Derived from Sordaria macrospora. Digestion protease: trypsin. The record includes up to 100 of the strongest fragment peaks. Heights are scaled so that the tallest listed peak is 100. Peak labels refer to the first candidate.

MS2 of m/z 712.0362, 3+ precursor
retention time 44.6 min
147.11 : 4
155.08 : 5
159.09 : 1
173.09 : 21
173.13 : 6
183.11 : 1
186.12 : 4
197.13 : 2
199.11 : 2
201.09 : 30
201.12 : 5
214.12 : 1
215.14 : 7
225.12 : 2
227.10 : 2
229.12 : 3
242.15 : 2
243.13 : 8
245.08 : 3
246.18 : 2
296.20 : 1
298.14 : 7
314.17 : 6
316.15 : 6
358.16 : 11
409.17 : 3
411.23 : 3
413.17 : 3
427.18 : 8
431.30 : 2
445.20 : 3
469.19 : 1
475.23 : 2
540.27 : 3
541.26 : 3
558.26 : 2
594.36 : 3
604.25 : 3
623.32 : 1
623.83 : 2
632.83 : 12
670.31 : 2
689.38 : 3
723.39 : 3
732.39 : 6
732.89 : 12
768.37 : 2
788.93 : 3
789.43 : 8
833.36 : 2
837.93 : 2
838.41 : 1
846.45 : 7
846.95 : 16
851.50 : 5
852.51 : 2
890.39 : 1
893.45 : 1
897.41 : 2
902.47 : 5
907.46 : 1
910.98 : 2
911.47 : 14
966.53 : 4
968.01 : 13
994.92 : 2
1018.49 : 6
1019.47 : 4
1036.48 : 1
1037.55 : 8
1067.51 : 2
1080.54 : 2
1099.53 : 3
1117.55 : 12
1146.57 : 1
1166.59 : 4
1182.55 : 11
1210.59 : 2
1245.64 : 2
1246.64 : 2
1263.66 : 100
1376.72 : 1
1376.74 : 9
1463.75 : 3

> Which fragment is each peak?
1263.66  y11
201.09  b2
173.09  a2
358.16  int LED
1376.74  y12
1037.55  y9
243.13  int EL
298.14  int PEA
215.14  int EL-CO
846.45  y15++
314.17  b3
732.39  y13++
316.15  int DLS
902.47  y16-NH3++
851.50  y7
186.12  int GK
966.53  y8
1166.59  y10
594.36  y5
541.26  int PEADK
229.12  int DL
245.08  int ED
413.17  int PEAD
788.93  y14++
723.39  y6
411.23  int LPEA
910.98  y16++
246.18  y2
623.83  y11-NH3++
225.12  int EL-H2O
227.10  int PE
837.93  y15-NH3++
1246.64  y11-NH3
431.30  y4
199.11  int PE-CO
1245.64  y11-H2O
623.32  y11-H2O++

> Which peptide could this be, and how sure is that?
AELEDLSLPEADKEYGKVK
ID confidence: very high

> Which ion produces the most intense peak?
m/z: 1263.66 | Ion: y11 | Description: the last 11 residues (PEADKEYGKVK), charge 1+

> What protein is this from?
Carboxypeptidase (SMACR_01911, A0A8S8ZX07), residues 496 to 514.